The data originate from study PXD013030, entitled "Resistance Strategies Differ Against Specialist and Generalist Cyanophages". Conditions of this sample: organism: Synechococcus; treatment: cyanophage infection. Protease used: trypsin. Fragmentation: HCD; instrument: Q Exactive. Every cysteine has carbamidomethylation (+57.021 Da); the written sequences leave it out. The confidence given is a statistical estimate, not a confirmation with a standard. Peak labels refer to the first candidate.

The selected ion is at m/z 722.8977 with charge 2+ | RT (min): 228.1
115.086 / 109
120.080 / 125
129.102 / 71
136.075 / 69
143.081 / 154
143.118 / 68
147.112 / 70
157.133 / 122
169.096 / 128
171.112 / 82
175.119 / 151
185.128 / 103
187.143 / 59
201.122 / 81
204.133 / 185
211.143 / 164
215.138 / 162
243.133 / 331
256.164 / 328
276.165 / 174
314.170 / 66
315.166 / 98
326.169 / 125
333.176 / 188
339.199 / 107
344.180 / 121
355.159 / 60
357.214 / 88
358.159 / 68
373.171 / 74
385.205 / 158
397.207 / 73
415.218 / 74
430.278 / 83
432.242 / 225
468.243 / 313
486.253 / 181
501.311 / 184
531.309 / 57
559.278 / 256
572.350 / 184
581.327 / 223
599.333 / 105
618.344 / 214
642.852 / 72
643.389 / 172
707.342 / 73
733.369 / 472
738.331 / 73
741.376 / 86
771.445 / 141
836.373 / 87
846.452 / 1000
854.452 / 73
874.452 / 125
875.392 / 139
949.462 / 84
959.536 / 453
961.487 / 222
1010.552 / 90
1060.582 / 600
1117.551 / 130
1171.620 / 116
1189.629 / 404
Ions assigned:
115.086,a2
129.102,y1-H2O
143.081,b2
147.112,y1
157.133,internal AI-CO
185.128,internal AI
187.143,internal TI-CO
204.133,y2
215.138,internal TI
243.133,internal IE
256.164,b3
314.170,internal AIE
315.166,y3-H2O
326.169,internal IET-H2O
333.176,y3
344.180,internal IET
357.214,a4
385.205,b4
415.218,y4-NH3
432.242,y4
468.243,b5-H2O
486.253,b5
531.309,y5
581.327,b6-H2O
599.333,b6
618.344,y6
642.852,y12-H2O++
733.369,y7
846.452,y8
959.536,y9
1060.582,y10
1171.620,y11-H2O
1189.629,y11
Best hit: AAIETIIDSVVEGK, probability 99%
Intensity explained: 66%
Cleavages seen: 12 of 13
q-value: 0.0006
Neutral mass: 1443.781 Da
Peptide ends: one end was not made by the enzyme
Order not fixed by the main ion series: none